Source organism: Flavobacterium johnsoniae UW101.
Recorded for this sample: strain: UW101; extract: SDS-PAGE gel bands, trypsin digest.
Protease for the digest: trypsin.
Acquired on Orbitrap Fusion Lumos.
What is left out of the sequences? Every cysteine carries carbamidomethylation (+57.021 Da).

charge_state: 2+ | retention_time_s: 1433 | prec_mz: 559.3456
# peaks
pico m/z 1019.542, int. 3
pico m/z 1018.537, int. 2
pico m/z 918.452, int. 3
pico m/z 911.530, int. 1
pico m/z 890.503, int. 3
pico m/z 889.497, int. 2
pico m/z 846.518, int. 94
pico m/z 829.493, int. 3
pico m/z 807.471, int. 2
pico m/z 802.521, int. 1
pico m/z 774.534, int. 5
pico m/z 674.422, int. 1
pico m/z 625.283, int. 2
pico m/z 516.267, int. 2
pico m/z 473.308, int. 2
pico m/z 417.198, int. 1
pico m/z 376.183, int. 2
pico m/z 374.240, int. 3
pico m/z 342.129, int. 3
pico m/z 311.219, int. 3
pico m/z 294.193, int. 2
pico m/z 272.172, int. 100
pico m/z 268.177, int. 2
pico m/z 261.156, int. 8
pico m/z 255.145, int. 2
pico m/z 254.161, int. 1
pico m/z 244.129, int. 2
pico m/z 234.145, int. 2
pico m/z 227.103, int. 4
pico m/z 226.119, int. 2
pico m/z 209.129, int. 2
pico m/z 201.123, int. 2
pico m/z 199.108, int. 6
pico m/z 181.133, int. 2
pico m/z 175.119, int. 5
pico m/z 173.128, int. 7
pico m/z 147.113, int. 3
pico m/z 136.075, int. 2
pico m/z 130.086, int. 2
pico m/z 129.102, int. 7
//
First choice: no reliable match
Precursor neutral mass: 1116.677 Da